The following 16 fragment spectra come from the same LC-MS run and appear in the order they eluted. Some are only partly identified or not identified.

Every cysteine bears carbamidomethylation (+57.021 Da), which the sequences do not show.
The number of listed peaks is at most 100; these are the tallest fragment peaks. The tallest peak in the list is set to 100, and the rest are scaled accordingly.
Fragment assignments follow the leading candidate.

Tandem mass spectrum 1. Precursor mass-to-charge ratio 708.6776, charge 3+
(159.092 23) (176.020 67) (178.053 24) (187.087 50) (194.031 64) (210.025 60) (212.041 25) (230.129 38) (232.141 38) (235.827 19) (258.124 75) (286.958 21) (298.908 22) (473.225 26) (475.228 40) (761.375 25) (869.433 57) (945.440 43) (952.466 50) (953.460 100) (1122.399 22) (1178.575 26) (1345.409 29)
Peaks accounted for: imm(W) at 159.092 | a2 at 230.129 | y2 at 232.141 | b2 at 258.124 | y10++ at 473.225 | y5 at 475.228 | y10 at 945.440
Candidate peptides: {"AWQPPRDAPSAPSTNAGGEGR picked at isotope +2": 0.60}
Measured neutral mass: 2123.011 Da (M+2 peak)

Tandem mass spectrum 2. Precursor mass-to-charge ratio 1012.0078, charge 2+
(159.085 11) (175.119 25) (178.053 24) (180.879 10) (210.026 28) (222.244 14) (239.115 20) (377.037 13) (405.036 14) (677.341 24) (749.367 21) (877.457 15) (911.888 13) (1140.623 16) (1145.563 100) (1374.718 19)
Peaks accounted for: y1 at 175.119 | internal TH at 239.115 | y6 at 677.341 | b6 at 749.367 | b7 at 877.457 | y10 at 1145.563 | y12 at 1374.718
Candidate peptides: {"VYFTHTKPEELPGGYQR picked at isotope +1": 0.90}
Molecular formula: C93H136N24O27 | Measured neutral mass: 2022.001 Da (M+1 peak) | Order not shown by the fragments: V1-H5, P8-L11, P12-Q16

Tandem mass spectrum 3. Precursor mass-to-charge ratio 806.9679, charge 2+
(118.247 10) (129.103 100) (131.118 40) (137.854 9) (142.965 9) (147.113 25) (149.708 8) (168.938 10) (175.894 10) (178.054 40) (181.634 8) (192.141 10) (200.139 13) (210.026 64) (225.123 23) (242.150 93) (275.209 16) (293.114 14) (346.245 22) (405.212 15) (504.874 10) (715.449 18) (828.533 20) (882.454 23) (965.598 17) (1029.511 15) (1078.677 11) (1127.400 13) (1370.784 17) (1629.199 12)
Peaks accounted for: y1-H2O at 129.103 | y1 at 147.113 | internal AK at 200.139 | b2-NH3 at 225.123 | b2 at 242.150 | y2 at 275.209 | internal YE at 293.114 | y3 at 346.245 | b3 at 405.212 | y6 at 715.449 | y7 at 828.533 | y8 at 965.598 | y9 at 1078.677 | y11 at 1370.784
Candidate peptides: {"LQYELHLLQQAKK picked at isotope +1": 0.99}
Molecular formula: C74H122N20O20 | Measured neutral mass: 1611.921 Da (M+1 peak) | Order not shown by the fragments: L1-Q2, L8-Q10

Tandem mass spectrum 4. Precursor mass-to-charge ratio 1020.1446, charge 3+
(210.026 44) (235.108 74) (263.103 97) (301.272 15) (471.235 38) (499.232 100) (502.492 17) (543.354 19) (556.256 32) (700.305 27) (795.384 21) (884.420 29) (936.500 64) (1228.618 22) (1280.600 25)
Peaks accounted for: a2 at 235.108 | b2 at 263.103 | a4 at 471.235 | b4 at 499.232 | b5 at 556.256 | b7 at 700.305 | b8-H2O at 795.384 | b9 at 884.420 | y9 at 936.500
Candidate peptides: {"DFVHGGSIAYPHMQGSGGAHDSYAAAAARR picked at isotope +1": 0.60}
Measured neutral mass: 3057.412 Da (M+1 peak)

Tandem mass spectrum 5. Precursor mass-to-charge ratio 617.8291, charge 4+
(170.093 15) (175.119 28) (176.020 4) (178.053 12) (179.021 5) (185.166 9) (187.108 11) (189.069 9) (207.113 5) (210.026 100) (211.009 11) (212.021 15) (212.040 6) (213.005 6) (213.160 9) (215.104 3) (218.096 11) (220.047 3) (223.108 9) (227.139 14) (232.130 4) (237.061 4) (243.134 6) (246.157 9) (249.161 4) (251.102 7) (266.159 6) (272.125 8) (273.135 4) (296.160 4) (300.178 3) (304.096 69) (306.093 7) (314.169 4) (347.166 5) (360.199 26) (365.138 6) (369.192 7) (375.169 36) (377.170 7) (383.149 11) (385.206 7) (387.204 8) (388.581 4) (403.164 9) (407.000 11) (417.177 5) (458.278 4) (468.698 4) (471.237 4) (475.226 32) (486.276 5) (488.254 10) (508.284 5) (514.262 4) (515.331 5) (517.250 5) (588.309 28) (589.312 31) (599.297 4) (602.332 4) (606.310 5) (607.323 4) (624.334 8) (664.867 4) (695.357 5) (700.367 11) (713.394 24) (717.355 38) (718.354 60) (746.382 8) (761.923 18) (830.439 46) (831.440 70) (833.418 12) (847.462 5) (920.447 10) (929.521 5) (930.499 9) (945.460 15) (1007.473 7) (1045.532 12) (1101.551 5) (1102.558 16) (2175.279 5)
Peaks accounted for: y1 at 175.119 | a2 at 218.096 | b3-H2O at 365.138 | b3 at 383.149 | y13+++ at 508.284 | y4 at 515.331 | b5 at 624.334 | y11++ at 664.867 | y12++ at 713.394 | y13++ at 761.923 | b8 at 945.460
Candidate peptides: {"NMHKLSYAPPTADRIQEVQLR picked at isotope +1": 0.90}
Molecular formula: C107H175N33O32S | Measured neutral mass: 2467.287 Da (M+1 peak) | Order not shown by the fragments: N1-H3, K4-L5, S6-A8, T11-E17, V18-L20

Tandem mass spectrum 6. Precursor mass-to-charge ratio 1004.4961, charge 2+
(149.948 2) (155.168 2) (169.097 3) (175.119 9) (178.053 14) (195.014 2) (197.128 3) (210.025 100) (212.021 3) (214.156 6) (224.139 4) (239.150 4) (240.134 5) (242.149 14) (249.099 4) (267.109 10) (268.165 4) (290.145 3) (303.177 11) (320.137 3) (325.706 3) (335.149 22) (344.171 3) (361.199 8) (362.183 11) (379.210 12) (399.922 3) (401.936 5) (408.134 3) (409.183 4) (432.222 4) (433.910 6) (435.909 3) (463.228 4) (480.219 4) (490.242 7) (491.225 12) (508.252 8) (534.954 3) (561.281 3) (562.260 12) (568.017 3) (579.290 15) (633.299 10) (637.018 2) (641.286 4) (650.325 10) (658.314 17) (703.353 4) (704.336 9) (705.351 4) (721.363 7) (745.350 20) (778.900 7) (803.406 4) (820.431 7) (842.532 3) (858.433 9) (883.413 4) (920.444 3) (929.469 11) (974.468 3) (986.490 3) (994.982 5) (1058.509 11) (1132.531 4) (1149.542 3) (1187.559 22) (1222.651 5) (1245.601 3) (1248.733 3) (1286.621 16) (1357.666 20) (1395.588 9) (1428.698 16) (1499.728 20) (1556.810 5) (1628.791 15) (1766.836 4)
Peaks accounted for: y1 at 175.119 | a2 at 214.156 | b2-H2O at 224.139 | b2 at 242.149 | internal HE-H2O at 249.099 | internal HE at 267.109 | y2 at 303.177 | b3-H2O at 361.199 | b3-NH3 at 362.183 | b3 at 379.210 | internal HEAA at 409.183 | y3 at 432.222 | b4-H2O at 490.242 | b4-NH3 at 491.225 | b4 at 508.252 | b5-H2O at 561.281 | b5-NH3 at 562.260 | b5 at 579.290 | b6-NH3 at 633.299 | y5-NH3 at 641.286 | b6 at 650.325 | y5 at 658.314 | b7-H2O at 703.353 | b7-NH3 at 704.336 | b7 at 721.363 | y6 at 745.350 | b8-NH3 at 803.406 | b8 at 820.431 | y7 at 858.433 | y16++ at 883.413 | y8 at 929.469 | prec-H2O++ at 994.982 | y9 at 1058.509 | b11-NH3 at 1132.531 | b11 at 1149.542 | y10 at 1187.559 | b12-NH3 at 1245.601 | y11 at 1286.621 | y12 at 1357.666 | y13 at 1428.698 | y14 at 1499.728 | y15 at 1628.791
Candidate peptides: {"QLHEAAAVEEALSPEEQR picked at isotope +1": 0.99}
Molecular formula: C84H135N25O32 | Measured neutral mass: 2006.978 Da (M+1 peak) | Order not shown by the fragments: Q1-L2, P14-E15

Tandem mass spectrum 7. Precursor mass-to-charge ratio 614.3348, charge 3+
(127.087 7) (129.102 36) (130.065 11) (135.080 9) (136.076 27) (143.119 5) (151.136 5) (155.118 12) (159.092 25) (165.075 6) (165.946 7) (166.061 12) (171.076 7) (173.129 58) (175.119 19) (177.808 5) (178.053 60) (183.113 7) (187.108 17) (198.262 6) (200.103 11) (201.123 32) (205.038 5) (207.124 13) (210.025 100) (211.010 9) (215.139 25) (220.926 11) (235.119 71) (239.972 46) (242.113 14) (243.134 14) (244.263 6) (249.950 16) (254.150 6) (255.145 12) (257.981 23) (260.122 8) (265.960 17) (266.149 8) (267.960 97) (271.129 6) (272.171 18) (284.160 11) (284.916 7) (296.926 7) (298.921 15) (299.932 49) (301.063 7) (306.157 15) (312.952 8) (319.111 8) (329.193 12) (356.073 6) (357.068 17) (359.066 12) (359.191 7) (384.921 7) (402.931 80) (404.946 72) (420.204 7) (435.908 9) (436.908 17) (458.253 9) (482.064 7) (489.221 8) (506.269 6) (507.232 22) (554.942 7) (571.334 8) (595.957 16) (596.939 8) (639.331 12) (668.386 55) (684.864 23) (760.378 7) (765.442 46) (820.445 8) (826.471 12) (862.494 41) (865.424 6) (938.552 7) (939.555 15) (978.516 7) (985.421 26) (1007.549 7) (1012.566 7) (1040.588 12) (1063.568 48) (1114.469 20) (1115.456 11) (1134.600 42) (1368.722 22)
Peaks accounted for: imm(W) at 159.092 | a2 at 173.129 | y1 at 175.119 | b2-H2O at 183.113 | b2 at 201.123 | internal GSP at 242.113 | y2-NH3 at 255.145 | internal STA at 260.122 | y2 at 272.171 | b3-H2O at 284.160 | internal PHA at 306.157 | internal STAV at 359.191 | y3 at 458.253 | internal PHAGGS at 507.232 | y4 at 571.334 | y5 at 668.386 | y13++ at 684.864 | y6 at 765.442 | y16++ at 820.445 | y7 at 862.494 | b11 at 978.516 | y10 at 1063.568 | y11 at 1134.600 | y13 at 1368.722
Candidate peptides: {"LSTAVPHAGGSPPPLWPR picked at isotope +1": 0.99}
Molecular formula: C85H130N24O22 | Measured neutral mass: 1839.983 Da (M+1 peak) | Order not shown by the fragments: L1-S2, T3-V5, P6-H7, G9-S11

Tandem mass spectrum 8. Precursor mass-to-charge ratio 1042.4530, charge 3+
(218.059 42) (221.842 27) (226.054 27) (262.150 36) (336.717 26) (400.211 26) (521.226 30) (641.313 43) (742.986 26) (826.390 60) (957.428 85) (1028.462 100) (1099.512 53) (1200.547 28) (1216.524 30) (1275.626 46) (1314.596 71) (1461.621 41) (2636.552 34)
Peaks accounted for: b2 at 218.059 | y2 at 262.150 | y6 at 641.313 | y8 at 826.390 | y9 at 957.428 | y10 at 1028.462 | y11 at 1099.512 | y12 at 1200.547 | b10 at 1216.524 | y13 at 1314.596 | b13 at 1461.621
Candidate peptides: {"GCPVCEDRELSASMAFNTAAMNAGNAHSR picked at isotope +1": 0.90}
Molecular formula: C124H198N42O45S4 | Measured neutral mass: 3124.337 Da (M+1 peak) | Order not shown by the fragments: G1-C2, P3-L10, S11-S13, M14-F16, N22-A23, G24-H27, S28-R29

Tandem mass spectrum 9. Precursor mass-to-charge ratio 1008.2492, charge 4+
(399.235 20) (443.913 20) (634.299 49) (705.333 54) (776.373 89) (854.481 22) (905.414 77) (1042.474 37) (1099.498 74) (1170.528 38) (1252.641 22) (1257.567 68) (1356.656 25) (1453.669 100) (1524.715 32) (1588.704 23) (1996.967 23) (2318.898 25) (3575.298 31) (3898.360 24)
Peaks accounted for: b3 at 399.235 | y5 at 634.299 | y6 at 705.333 | y7 at 776.373 | b7 at 854.481 | y8 at 905.414 | y9 at 1042.474 | y10 at 1099.498 | y11 at 1170.528 | b24++ at 1252.641 | y12 at 1257.567 | y14 at 1453.669 | y15 at 1524.715
Candidate peptides: {"RLEAIRDGDTAALELQAHAASQADAPVSAGHEAAMQAER picked at isotope +2": 0.90}
Molecular formula: C166H271N55O60S | Measured neutral mass: 4028.968 Da (M+2 peak) | Order not shown by the fragments: R1-E3, A4-D7, G8-D24, P26-V27, M35-R39

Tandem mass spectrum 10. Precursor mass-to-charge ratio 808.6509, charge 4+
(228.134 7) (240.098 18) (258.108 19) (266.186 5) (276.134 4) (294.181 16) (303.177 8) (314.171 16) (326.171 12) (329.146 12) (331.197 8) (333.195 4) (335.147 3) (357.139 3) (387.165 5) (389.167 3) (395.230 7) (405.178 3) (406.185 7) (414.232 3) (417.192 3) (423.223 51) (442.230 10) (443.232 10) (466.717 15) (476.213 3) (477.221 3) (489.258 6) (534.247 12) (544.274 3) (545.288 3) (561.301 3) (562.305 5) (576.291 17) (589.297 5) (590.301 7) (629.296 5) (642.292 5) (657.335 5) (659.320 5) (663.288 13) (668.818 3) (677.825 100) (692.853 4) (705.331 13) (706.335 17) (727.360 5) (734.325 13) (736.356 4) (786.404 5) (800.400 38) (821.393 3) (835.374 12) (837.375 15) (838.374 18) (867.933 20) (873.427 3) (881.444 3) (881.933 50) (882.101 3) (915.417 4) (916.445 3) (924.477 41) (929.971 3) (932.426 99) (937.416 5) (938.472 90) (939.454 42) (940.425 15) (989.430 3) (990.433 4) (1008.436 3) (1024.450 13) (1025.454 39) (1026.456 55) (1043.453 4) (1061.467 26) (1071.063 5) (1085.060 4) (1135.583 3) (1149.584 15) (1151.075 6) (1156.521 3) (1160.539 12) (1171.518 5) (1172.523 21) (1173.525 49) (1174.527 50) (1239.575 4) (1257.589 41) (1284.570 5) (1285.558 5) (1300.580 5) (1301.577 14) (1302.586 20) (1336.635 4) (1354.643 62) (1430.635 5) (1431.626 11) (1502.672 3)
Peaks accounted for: internal EQ-H2O at 240.098 | internal EQ at 258.108 | internal PPV at 294.181 | internal IEA at 314.171 | internal PVE at 326.171 | internal AEQ at 329.146 | y2 at 335.147 | y3 at 406.185 | b3 at 417.192 | internal PPVE at 423.223 | y8++ at 466.717 | y4 at 534.247 | y11++ at 629.296 | b5-NH3 at 642.292 | b10++ at 657.335 | b5 at 659.320 | y5 at 663.288 | y12-H2O++ at 668.818 | y12++ at 677.825 | b11++ at 692.853 | b12-H2O++ at 727.360 | y6 at 734.325 | b13++ at 800.400 | y7 at 835.374 | b14++ at 881.933 | y8 at 932.426 | b15++ at 938.472 | y9-H2O at 1043.453 | y9 at 1061.467 | b18++ at 1085.060 | b19++ at 1149.584 | y10 at 1160.539 | y11-H2O at 1239.575 | y11 at 1257.589 | y12-H2O at 1336.635 | y12 at 1354.643
Candidate peptides: {"RMELEQQRIEASQYLPPVEPTAEQACR picked at isotope +2": 0.99}
Molecular formula: C136H221N41O46S2 | Measured neutral mass: 3230.574 Da (M+2 peak) | Order not shown by the fragments: R1-E3, L4-E5, Q6-E10, S12-Q13, C26-R27

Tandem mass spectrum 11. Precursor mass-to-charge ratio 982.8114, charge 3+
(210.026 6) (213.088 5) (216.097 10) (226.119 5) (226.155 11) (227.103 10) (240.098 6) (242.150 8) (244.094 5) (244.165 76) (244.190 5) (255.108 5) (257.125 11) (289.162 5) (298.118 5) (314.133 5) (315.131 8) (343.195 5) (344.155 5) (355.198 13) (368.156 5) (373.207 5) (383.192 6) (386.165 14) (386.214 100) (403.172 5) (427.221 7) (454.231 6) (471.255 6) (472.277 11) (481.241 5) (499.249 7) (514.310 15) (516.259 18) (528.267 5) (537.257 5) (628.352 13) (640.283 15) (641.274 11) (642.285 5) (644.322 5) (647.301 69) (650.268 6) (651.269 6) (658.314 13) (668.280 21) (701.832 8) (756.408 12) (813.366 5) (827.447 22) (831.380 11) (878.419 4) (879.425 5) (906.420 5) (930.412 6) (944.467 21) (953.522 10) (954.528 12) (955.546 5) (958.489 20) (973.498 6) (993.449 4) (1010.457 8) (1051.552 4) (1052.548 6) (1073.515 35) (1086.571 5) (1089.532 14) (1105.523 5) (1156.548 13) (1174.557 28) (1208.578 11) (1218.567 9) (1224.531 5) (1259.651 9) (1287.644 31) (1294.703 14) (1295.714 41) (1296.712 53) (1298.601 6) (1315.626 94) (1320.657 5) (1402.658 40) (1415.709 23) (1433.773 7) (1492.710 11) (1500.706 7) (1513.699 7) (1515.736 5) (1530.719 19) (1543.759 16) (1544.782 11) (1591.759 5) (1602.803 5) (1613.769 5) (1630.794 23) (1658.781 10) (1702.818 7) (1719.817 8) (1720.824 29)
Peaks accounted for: internal QS at 216.097 | internal KP at 226.155 | internal PE at 227.103 | internal LQ at 242.150 | b2-NH3 at 255.108 | internal QQ at 257.125 | y3 at 289.162 | internal SPE at 314.133 | internal TLQ at 343.195 | internal QQS at 344.155 | y4 at 386.214 | b3 at 403.172 | internal PSLE at 427.221 | internal TLQQ at 471.255 | y5 at 514.310 | b4 at 516.259 | internal PSLET at 528.267 | b9++ at 537.257 | y6 at 628.352 | b11++ at 644.322 | b5 at 647.301 | y12++ at 658.314 | y13++ at 701.832 | y7 at 756.408 | b7-H2O at 813.366 | y8 at 827.447 | b7 at 831.380 | b8 at 944.467 | y9 at 958.489 | b9 at 1073.515 | y10 at 1089.532 | b10-H2O at 1156.548 | b10 at 1174.557 | y11 at 1218.567 | a11 at 1259.651 | b11 at 1287.644 | y12-NH3 at 1298.601 | y12 at 1315.626 | y13 at 1402.658 | b12 at 1415.709 | y14-NH3 at 1513.699 | y14 at 1530.719 | b13 at 1543.759 | a14 at 1602.803 | b14-NH3 at 1613.769 | b14 at 1630.794 | y15 at 1658.781
Candidate peptides: {"DRMIMPSLETLQQSPEMMAQNKPGGR picked at isotope +1": 0.99}
Molecular formula: C121H205N37O40S4 | Measured neutral mass: 2945.412 Da (M+1 peak) | Order not shown by the fragments: D1-M3, P6-S7, G24-R26

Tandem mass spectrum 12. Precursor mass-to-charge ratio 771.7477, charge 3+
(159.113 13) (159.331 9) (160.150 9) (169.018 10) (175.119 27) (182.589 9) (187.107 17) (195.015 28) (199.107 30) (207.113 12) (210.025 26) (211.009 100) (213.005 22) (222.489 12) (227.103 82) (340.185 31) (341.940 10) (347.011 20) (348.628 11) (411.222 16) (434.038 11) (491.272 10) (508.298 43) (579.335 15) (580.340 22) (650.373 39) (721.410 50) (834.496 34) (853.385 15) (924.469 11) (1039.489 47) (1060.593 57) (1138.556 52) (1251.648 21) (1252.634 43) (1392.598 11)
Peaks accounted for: a2 at 159.113 | y1 at 175.119 | b2 at 187.107 | internal PE-CO at 199.107 | internal PE at 227.103 | internal LPE at 340.185 | internal PEIA at 411.222 | y4-NH3 at 491.272 | y4 at 508.298 | y5 at 579.335 | y5 13C at 580.340 | y6 at 650.373 | y7 at 721.410 | y8 at 834.496 | b9 at 924.469 | b10 at 1039.489 | y10 at 1060.593 | b11 at 1138.556 | b12 at 1251.648
Candidate peptides: {"SVLMGHADLDVLPEIAAAPHVR picked at isotope +2": 0.99}
Molecular formula: C102H167N29O30S | Measured neutral mass: 2312.221 Da (M+2 peak) | Order not shown by the fragments: S1-V2, L3-L9, P13-E14, P19-V21

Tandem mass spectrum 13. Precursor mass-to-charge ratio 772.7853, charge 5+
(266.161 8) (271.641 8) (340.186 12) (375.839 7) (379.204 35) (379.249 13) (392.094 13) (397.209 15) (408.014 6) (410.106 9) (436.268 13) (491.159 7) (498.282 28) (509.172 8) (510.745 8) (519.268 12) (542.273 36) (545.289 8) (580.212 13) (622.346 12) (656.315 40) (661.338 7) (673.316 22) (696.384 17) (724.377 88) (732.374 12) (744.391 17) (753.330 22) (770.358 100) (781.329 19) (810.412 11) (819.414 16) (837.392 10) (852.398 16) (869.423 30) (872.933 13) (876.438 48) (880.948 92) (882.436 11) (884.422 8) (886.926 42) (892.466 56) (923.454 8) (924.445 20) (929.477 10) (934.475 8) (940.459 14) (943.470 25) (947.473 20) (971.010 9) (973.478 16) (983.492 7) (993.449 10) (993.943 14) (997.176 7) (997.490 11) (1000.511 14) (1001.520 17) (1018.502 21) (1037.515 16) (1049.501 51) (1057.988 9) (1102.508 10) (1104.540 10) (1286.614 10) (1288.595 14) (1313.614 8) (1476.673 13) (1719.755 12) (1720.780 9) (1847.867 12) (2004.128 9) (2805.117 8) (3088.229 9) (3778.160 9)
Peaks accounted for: internal HK at 266.161 | y4++ at 271.641 | y3 at 379.204 | b3 at 379.249 | b7-NH3++ at 397.209 | b4 at 436.268 | internal PRPF at 498.282 | y9-NH3++ at 510.745 | y9++ at 519.268 | y4 at 542.273 | b5 at 622.346 | y5 at 656.315 | internal PRPFPE at 724.377 | b18+++ at 732.374 | y6-NH3 at 753.330 | y6 at 770.358 | b7 at 810.412 | y21+++ at 819.414 | b13++ at 837.392 | y7-NH3 at 852.398 | y7 at 869.423 | y15++ at 880.948 | b14++ at 886.926 | y8-NH3 at 923.454 | b15-H2O++ at 934.475 | y8 at 940.459 | b15++ at 943.470 | b24+++ at 973.478 | b16-NH3++ at 983.492 | b25+++ at 997.176 | y9 at 1037.515 | b17++ at 1049.501 | b10 at 1288.595
Candidate peptides: {"LHKGWSTWEYNRDVIPDPRPFPEPAVNNYFGR picked at isotope +2": 0.99}
Molecular formula: C179H253N49O48 | Measured neutral mass: 3858.890 Da (M+2 peak) | Order not shown by the fragments: L1-K3, S6-T7, W8-Y10, R12-D13, P16-D17, R19-E23, F30-R32

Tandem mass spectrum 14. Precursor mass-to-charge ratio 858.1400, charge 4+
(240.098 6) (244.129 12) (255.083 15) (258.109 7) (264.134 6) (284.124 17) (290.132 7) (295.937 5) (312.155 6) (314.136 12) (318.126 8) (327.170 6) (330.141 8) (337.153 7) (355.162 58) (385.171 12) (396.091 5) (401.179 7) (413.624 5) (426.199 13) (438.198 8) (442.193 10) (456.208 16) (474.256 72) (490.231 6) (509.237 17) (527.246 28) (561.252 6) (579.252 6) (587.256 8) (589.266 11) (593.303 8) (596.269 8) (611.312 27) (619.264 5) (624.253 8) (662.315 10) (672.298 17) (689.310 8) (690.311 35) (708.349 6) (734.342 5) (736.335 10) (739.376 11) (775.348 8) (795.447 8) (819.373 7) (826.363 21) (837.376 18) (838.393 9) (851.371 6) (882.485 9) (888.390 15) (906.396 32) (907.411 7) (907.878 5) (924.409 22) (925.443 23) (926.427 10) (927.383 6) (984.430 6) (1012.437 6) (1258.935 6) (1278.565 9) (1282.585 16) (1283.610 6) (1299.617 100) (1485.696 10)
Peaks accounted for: internal EQ-H2O at 240.098 | internal EQ at 258.109 | internal PDA at 284.124 | b3 at 314.136 | internal TNN at 330.141 | internal PEQ-H2O at 337.153 | internal PEQ at 355.162 | b4 at 385.171 | internal ATNN at 401.179 | internal PDAAA at 426.199 | b5-H2O at 438.198 | internal SPEQ at 442.193 | b5 at 456.208 | y4 at 474.256 | b6-H2O at 509.237 | b6 at 527.246 | internal PDAAAY at 589.266 | y5-H2O at 593.303 | y5 at 611.312 | a7 at 662.315 | b7-H2O at 672.298 | b7 at 690.311 | y11-H2O++ at 734.342 | y6 at 739.376 | b8-H2O at 819.373 | internal PNYWQH at 826.363 | b8 at 837.376 | b9-H2O at 906.396 | b9 at 924.409 | y7 at 925.443 | b12 at 1278.565 | y10-NH3 at 1282.585 | y10 at 1299.617 | y11 at 1485.696
Candidate peptides: {"TPDAAAYFSPEQYTATNNWPNYWQHPTEK picked at isotope +2": 0.98}
Molecular formula: C157H211N39O49 | Measured neutral mass: 3428.531 Da (M+2 peak) | Order not shown by the fragments: T1-D3, P10-Q12, Y13-N18, P20-Y22, P26-K29

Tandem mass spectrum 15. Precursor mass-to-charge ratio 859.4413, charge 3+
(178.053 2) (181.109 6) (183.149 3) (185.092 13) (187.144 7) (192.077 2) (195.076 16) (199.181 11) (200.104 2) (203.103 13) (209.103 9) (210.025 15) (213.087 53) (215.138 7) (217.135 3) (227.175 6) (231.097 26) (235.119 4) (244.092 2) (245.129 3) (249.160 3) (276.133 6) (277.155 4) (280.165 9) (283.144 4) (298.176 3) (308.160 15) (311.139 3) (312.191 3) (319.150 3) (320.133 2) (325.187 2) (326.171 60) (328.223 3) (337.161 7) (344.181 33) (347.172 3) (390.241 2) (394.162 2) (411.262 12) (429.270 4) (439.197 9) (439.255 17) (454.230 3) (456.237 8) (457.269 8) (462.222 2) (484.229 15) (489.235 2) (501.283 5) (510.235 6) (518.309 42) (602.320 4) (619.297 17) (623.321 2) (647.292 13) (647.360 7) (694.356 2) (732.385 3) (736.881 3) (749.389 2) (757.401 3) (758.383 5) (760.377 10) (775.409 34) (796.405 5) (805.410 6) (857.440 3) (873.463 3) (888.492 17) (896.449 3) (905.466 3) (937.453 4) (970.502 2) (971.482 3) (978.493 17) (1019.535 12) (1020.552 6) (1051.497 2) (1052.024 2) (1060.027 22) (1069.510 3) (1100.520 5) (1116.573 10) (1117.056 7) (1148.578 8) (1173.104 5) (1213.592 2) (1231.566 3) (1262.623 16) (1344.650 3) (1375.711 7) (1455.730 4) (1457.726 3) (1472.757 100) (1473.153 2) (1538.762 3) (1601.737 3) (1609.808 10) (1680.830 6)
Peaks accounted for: internal AH-CO at 181.109 | internal TL-CO at 187.144 | internal LL-CO at 199.181 | internal QA at 200.104 | a2 at 203.103 | internal AH at 209.103 | b2-H2O at 213.087 | internal TL at 215.138 | internal PF-CO at 217.135 | internal LL at 227.175 | b2 at 231.097 | internal HP at 235.119 | internal NE at 244.092 | internal PF at 245.129 | internal LY-CO at 249.160 | internal FQ at 276.133 | internal LY at 277.155 | internal YF-CO at 283.144 | internal YF at 311.139 | internal PIN at 325.187 | b3-H2O at 326.171 | internal TLL at 328.223 | internal QAH at 337.161 | b3 at 344.181 | internal FQA at 347.172 | internal LLY at 390.241 | a4 at 429.270 | internal YFQ at 439.197 | b4-H2O at 439.255 | internal PINE at 454.230 | b4 at 457.269 | internal FQAH at 484.229 | y4-NH3 at 501.283 | internal YFQA at 510.235 | y4 at 518.309 | b5-H2O at 602.320 | y5 at 647.360 | y12++ at 736.881 | b6-H2O at 749.389 | y6-H2O at 757.401 | y6-NH3 at 758.383 | y6 at 775.409 | y13-H2O++ at 796.405 | y13++ at 805.410 | y7 at 888.492 | y15-NH3++ at 896.449 | y16++ at 978.493 | y8 at 1019.535 | y17++ at 1060.027 | b18-NH3++ at 1069.510 | y18++ at 1116.573 | y9 at 1148.578 | y19++ at 1173.104 | y10 at 1262.623 | y11 at 1375.711 | y12-NH3 at 1455.730 | y12 at 1472.757 | b13-H2O at 1538.762 | y13 at 1609.808
Candidate peptides: {"ETLLYFQAHPINEMIQEPFVR picked at isotope +1": 0.99}
Molecular formula: C119H179N29O33S | Measured neutral mass: 2575.302 Da (M+1 peak) | Order not shown by the fragments: E1-T2, F6-A8, P18-R21

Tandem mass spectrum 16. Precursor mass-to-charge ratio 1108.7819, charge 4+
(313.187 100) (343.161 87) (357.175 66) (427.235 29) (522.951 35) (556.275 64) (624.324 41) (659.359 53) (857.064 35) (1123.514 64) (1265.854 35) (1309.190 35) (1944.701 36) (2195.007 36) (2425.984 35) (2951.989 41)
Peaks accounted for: b3 at 313.187 | internal VNE at 343.161 | internal NEL at 357.175 | b4 at 427.235 | b5 at 556.275 | y5 at 659.359 | y9 at 1123.514
Candidate peptides: {"NVVNELPNPWIDYVTHALPFPDRDAGYPDEYGDIGQWR picked at isotope +3": 0.55}
Measured neutral mass: 4431.098 Da (M+3 peak)

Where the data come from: The study covers Leishmania tarentolae and Trypanosoma cruzi cruzi. Protein cleavage by trypsin. MS2 spectra: HCD, acquired on Q Exactive.